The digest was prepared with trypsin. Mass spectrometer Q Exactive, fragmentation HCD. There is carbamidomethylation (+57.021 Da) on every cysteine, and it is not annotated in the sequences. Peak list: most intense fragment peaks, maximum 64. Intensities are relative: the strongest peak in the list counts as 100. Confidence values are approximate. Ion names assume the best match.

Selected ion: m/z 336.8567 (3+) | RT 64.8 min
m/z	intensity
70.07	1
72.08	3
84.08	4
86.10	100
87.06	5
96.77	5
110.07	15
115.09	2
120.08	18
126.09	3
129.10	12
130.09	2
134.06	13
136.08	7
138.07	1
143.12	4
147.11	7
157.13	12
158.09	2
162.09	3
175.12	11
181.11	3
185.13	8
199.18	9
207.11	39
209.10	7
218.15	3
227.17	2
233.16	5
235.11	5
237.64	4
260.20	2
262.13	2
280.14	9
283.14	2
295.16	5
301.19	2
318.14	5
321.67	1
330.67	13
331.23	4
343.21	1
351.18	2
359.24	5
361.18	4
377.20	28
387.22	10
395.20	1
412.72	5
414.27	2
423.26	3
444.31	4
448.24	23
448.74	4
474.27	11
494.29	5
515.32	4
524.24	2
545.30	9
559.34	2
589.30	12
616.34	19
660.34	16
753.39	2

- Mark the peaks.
  175.12  y1
359.24  y3
545.30  y5
616.34  y6
753.39  y7
377.20  y7 2+
412.72  y8 2+
448.24  y9 2+
185.13  b2
158.09  y1-NH3
157.13  a2
181.11  int. AH-CO
209.10  int. AH
280.14  int. AAH
351.18  int. AAHA
86.10  immonium L/I
110.07  immonium H

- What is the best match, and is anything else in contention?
  IAAHAADIAR
Certainty: 99%

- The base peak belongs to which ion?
  Peak m/z 86.10 -> immonium L/I: the immonium ion of leucine or isoleucine.

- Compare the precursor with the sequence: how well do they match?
  The mass error is -2.9 ppm, as the calculated m/z is 336.8577.